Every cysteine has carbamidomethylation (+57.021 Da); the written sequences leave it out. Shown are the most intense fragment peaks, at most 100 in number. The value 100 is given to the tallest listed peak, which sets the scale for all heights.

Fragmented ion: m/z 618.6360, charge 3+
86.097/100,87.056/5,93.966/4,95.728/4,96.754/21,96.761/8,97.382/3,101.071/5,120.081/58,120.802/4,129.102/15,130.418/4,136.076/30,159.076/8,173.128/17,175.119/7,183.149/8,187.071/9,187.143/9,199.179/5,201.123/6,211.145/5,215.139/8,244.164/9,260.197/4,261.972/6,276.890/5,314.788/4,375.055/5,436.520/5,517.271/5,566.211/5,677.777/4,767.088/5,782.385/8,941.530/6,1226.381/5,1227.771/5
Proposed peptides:
1. DATDYFEAPLLTGTPSR, probability 90%
Modifications: none; Formula: C82H124N20O29; Theoretical neutral mass: 1852.8843 Da; Error: +1.0 ppm; Matched intensity: 61%; Backbone bonds with an ion: 5 of 16; Protein match: Mannosyl-oligosaccharide glucosidase (TRIADDRAFT_19077, B3RIA9); Protein positions: 312-328; Precursor neutral mass: 1852.886 Da
Labelled peaks:
immonium L/I: 86.097
immonium F: 120.081
immonium Y: 136.076
b2: 187.071
internal-LT-CO: 187.143
internal-PL-CO: 183.149
a2: 159.076
internal-LT: 215.139
y1: 175.119
y9: 941.530
internal-PL: 211.145
y5: 517.271
b5: 566.211

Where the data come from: Organism: Trichoplax sp. H2. Conditions of this sample: material: whole animals. Proteolytic enzyme: trypsin. The peptide ions were fragmented by HCD; the mass spectrometer was Q Exactive.